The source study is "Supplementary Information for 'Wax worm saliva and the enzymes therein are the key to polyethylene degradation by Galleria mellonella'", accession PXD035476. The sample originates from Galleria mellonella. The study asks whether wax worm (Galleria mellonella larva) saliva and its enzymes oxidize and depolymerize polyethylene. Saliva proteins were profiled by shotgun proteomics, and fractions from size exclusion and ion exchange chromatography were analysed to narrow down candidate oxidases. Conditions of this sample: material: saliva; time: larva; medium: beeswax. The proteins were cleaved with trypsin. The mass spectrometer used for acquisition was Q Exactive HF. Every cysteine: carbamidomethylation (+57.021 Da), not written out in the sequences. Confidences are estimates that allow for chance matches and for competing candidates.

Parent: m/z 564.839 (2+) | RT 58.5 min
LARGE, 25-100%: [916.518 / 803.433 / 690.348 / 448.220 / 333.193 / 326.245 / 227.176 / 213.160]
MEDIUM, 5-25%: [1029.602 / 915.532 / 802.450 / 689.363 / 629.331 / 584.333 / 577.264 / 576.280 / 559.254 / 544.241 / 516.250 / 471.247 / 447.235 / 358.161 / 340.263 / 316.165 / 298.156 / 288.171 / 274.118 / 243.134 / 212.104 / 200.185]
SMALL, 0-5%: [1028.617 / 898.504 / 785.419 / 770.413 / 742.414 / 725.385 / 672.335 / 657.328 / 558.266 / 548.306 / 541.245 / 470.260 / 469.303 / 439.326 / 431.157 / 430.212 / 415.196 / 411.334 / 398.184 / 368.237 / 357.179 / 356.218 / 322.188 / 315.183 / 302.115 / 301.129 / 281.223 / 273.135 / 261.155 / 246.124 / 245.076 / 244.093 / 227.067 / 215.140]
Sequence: VLLLLEN(+0.98)WK - firm
PTMs: deamidation on N7
Chemical formula: C55H89N11O14
Monoisotopic mass: 1127.6590 Da
Bonds covered: 7 of 8
Observed mass: 1127.663 Da
Order not shown by the fragments: W8-K9
Ion assignments: b2 = 213.160, y2 = 333.193, y7 = 916.518, y5 = 690.348, y6 = 803.433, internal LL = 227.176, y3 = 448.220, b3 = 326.245, y4 = 577.264, internal LEN(+0.98) = 358.161, y8 = 1029.602, y4-H2O = 559.254, internal LLL = 340.263, y2-NH3 = 316.165, internal LLEN(+0.98) = 471.247, internal N(+0.98)W-CO = 274.118, internal LEN(+0.98)W = 544.241, internal LE = 243.134, y2-H2O = 315.183, y7-H2O = 898.504, internal LLE = 356.218, y5-H2O = 672.335, y3-H2O = 430.212, internal LE-CO = 215.140, internal N(+0.98)W = 302.115, y6-H2O = 785.419, internal LLLE = 469.303, internal EN(+0.98)W = 431.157, internal EN(+0.98) = 245.076, a4 = 411.334, b4 = 439.326, internal EN(+0.98)-H2O = 227.067